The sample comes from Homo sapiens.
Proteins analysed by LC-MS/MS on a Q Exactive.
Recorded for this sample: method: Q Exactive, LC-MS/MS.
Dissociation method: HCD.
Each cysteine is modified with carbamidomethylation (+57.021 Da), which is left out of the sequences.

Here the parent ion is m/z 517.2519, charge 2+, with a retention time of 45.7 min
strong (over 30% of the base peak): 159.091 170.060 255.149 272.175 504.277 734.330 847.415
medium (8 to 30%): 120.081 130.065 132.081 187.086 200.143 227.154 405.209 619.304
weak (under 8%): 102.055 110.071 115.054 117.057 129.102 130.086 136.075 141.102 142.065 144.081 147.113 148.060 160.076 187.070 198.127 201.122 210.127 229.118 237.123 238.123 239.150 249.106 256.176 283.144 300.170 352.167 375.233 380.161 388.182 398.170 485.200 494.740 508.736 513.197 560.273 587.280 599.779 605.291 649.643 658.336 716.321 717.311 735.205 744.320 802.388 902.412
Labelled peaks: 734.330 [y6] | 504.277 [y4] | 272.175 [a2] | 159.091 [imm(W)] | 847.415 [y7] | 619.304 [y5] | 405.209 [y3] | 716.321 [y6-18] | 102.055 [imm(E)] | 300.170 [b2] | 508.736 [precursor-17^2+] | 388.182 [y3-17] | 249.106 [y2] | 717.311 [y6-17] | 148.060 [y1] | 229.118 [int. ID] | 201.122 [int. ID-28] | 256.176 [int. VR]
Interpretation: WIDDVRTE, 99%
PTMs: none; Calculated monoisotopic mass: 1032.4876 Da; Precursor error: +1.6 ppm